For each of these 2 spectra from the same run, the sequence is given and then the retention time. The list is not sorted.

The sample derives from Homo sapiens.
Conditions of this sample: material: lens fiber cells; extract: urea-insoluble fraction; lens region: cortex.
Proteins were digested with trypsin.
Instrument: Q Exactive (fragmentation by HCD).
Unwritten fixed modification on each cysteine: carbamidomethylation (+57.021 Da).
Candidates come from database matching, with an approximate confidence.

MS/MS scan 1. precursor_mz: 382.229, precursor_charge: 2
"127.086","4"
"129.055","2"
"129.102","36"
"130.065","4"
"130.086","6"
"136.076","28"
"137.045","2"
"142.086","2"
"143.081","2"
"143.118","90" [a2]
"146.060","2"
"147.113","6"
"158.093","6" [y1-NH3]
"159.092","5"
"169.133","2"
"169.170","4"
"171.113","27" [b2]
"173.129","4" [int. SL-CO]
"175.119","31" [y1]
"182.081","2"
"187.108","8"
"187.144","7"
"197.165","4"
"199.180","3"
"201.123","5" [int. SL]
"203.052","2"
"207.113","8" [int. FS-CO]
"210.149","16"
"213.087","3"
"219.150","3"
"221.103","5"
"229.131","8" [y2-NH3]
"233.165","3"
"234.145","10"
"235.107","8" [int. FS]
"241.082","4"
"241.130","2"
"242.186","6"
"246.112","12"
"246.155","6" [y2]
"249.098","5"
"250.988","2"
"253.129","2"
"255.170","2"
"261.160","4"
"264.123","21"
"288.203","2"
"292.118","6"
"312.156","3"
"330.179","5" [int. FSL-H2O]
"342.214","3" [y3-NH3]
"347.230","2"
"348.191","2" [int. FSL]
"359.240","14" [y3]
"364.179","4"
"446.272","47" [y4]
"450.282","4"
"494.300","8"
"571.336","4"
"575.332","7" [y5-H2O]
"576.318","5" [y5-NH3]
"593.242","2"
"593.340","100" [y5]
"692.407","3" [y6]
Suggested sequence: AVFSLAR
Certainty: probable
Close rivals: VAFSAIR - unlikely
Eluted at 39.6 min

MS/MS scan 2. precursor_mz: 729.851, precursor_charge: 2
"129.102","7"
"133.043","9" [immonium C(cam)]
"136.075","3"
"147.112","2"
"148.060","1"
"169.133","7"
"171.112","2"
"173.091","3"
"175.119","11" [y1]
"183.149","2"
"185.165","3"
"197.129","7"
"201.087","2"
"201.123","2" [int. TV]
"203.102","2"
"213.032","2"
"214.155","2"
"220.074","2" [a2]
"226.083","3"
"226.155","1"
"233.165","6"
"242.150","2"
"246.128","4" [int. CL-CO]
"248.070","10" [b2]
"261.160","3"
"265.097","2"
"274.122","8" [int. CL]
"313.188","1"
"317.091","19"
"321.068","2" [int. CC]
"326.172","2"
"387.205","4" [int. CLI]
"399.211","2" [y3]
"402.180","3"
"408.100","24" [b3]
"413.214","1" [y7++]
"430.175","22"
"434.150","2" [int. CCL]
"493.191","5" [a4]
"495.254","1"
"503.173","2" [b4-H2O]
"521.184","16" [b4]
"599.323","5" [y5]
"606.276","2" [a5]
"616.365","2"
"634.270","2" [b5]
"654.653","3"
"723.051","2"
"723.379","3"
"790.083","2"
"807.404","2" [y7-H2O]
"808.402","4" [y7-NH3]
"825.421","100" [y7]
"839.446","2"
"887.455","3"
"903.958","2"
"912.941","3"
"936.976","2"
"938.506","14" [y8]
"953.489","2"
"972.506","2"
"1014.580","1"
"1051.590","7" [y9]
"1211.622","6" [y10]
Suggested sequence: SCCLIPQ[+0.9840]TVSHR
Certainty: confident
Eluted at 36.5 min